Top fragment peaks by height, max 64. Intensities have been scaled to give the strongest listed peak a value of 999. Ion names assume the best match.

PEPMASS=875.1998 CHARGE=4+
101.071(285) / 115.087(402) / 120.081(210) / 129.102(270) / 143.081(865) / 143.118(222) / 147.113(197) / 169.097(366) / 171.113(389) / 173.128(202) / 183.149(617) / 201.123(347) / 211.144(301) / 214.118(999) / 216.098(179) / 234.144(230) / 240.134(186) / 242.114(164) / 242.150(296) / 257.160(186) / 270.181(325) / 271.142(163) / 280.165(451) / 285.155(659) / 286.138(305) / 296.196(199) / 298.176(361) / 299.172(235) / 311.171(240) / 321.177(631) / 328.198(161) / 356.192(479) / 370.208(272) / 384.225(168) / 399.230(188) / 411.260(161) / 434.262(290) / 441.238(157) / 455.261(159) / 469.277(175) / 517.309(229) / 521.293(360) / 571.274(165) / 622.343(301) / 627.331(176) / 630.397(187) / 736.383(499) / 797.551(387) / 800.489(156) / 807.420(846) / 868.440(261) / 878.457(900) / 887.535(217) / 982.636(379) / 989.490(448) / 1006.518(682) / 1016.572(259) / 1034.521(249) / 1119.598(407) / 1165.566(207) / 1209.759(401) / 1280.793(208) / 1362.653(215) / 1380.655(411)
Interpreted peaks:
147.11,y1
234.14,y2
321.18,y3
434.26,y4
521.29,y5
622.34,y6
736.38,y7
807.42,y8
878.46,y9
1006.52,y10
1119.60,y11
143.08,b2
214.12,b3
285.16,b4
356.19,b5
455.26,b6
1034.52,b11
1165.57,b12
1380.66,b14
129.10,y1-H2O
989.49,y10-NH3
1362.65,b14-H2O
115.09,a2
257.16,a4
328.20,a5
143.12,int. AV-CO
171.11,int. AV
173.13,int. IS-CO
183.15,int. PI-CO
201.12,int. IS
211.14,int. PI
216.10,int. SQ
242.15,int. LQ
271.14,int. QAA
280.17,int. PIS-H2O
286.14,int. AVD
298.18,int. PIS
384.23,int. LQAA
411.26,int. PISL
627.33,int. PISLTD
101.07,Imm-Q
Matches: {"AAAAAVDVLHDMSQPISLTDTASLLQAANTSLSSK": "almost certain, 99%"}
PTMs: none
Elemental formula: C148H249N41O54S
Share of listed intensity explained: 74%
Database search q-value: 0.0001
Species: Neurospora crassa
Neutral mass: 3496.770 Da
Residues whose order the peaks leave open: D7-D11, S13-Q14, P15-L24

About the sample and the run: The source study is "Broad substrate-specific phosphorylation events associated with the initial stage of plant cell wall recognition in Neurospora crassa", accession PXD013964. The specimen is from Neurospora crassa. Sample details: strain: FGSC 2489; genotype: wild type; medium: Vogel's salts, pre-grown on 2% sucrose; treatment: glucomannodextrins; dose: 2 mM; time: 2 minute. Digestion protease: trypsin. Spectrometer: Q Exactive.